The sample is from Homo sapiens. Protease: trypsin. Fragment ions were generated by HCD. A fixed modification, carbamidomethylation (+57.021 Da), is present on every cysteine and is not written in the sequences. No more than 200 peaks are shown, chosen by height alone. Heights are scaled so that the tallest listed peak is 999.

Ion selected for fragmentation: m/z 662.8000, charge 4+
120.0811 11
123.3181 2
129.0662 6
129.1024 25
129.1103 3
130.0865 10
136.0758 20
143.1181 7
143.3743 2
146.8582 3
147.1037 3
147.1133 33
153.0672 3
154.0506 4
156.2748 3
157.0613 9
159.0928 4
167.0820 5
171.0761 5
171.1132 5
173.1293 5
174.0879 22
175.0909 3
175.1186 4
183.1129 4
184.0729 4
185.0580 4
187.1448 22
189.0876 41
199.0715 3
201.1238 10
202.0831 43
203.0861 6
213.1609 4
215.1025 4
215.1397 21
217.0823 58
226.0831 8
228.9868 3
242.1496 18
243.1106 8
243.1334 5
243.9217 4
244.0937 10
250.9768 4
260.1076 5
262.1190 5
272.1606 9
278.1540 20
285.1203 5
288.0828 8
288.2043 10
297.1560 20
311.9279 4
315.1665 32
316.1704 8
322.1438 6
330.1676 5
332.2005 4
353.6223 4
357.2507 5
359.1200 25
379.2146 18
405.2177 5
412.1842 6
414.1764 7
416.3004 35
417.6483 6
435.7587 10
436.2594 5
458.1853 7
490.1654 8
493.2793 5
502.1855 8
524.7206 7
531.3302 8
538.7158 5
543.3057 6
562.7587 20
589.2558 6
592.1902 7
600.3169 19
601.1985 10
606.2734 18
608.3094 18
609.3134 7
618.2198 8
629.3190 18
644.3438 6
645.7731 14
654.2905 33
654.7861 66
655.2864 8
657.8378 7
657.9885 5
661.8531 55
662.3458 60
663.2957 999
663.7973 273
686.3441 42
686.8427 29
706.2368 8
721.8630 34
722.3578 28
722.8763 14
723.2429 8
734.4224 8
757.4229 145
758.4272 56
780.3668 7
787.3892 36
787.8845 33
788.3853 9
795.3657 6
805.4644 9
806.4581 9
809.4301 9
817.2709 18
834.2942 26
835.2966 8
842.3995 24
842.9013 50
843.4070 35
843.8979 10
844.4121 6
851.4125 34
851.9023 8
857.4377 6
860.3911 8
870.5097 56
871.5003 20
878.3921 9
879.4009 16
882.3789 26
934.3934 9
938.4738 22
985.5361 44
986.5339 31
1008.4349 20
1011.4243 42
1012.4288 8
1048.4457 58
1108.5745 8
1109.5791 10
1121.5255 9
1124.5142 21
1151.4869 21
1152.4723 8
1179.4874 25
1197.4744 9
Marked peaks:
129.0662  AG internal
129.1024  y1-H2O
130.0865  y1-NH3
147.1133  y1
175.0909  MA-CO internal
189.0876  a2
199.0715  b2-H2O
203.0861  MA internal
215.1025  DV internal
217.0823  b2
226.0831  EN-H2O internal
242.1496  QI internal
243.1106  NQ internal
244.0937  EN internal
260.1076  QM internal
288.0828  GDD internal
359.1200  DEN internal
379.2146  y6²⁺
416.3004  y3
435.7587  y7²⁺
436.2594  y7²⁺ iso1
490.1654  MDEN internal
531.3302  y4
592.1902  b5
600.3169  y10²⁺
657.8378  y11²⁺
686.3441  y12²⁺
686.8427  y12²⁺ iso1
706.2368  b6
721.8630  y13²⁺
757.4229  y6
758.4272  y6 iso1
787.3892  y14²⁺
787.8845  y14²⁺ iso1
788.3853  y14²⁺ iso2
817.2709  b7-NH3
834.2942  b7
835.2966  b7 iso1
842.3995  y15-H2O²⁺
842.9013  y15-NH3²⁺
843.4070  y15-NH3²⁺ iso1
851.4125  y15²⁺
870.5097  y7
985.5361  y8
986.5339  y8 iso1
Match: SEMDENQIQMAGDDVDLPEDLRK
P(correct): 0.90
PTMs: none | Elemental formula: C107H174N30O44S2 | Matched intensity: 30% | Bonds covered: 16 of 22 | Protein match: Complexin-4 (CPLX4, Q7Z7G2) | Position in protein: 86-108 | Taxon: Homo sapiens | Precursor neutral mass: 2647.171 Da